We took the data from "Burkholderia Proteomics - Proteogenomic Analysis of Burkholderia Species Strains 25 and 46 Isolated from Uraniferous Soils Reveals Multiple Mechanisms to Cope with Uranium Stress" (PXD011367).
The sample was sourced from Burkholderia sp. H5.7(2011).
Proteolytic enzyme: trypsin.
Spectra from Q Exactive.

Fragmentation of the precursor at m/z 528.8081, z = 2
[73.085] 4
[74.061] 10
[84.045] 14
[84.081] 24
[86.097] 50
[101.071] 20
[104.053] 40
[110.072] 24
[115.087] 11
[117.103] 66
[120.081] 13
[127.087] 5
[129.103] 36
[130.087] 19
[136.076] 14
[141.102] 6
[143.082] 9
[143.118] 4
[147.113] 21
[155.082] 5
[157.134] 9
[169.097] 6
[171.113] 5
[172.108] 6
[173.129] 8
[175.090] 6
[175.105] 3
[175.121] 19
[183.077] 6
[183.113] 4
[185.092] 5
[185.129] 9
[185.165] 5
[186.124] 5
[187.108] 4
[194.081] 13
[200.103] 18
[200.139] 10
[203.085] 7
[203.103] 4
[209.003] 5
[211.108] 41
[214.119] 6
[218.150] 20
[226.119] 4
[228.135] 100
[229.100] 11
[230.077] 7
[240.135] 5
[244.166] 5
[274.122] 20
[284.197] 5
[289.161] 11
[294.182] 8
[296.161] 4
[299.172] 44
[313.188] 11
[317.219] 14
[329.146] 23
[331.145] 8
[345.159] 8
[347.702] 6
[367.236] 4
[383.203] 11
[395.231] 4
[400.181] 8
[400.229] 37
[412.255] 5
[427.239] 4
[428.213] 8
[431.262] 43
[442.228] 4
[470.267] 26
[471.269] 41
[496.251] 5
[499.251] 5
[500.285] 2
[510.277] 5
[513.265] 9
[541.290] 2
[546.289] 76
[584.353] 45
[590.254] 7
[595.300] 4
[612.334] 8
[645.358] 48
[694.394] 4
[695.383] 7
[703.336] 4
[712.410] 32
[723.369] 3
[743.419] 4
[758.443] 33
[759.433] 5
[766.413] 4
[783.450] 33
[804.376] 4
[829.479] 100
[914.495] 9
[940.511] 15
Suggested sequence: VQALVDNVAK
Certainty: confident
Other possibilities: none in contention
Elemental formula: C46H81N13O15 | Monoisotopic mass: 1055.5975 Da | Share of listed intensity explained: 57% | Bond coverage: 8 of 9 | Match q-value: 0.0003
What each peak is: immonium Q-NH3 = 84.045, immonium K-NH3 = 84.081, immonium L/I = 86.097, immonium Q = 101.071, y1-H2O = 129.103, y1-NH3 = 130.087, int VA-CO = 143.118, y1 = 147.113, int AL-CO = 157.134, int VA = 171.113, int QA-CO = 172.108, int AL = 185.129, int NV-CO = 186.124, int QA = 200.103, a2 = 200.139, b2-NH3 = 211.108, int NV = 214.119, y2 = 218.150, b2 = 228.135, int DN = 230.077, int ALV = 284.197, b3 = 299.172, int QAL = 313.188, y3 = 317.219, int VDN = 329.146, b4-NH3 = 395.231, int DNVA = 400.181, b4 = 412.255, int VDNV = 428.213, y4 = 431.262, int LVDN = 442.228, y9-H2O++ = 470.267, y5 = 546.289, y6 = 645.358, b7-NH3 = 723.369, y7 = 758.443, y8 = 829.479, y9-NH3 = 940.511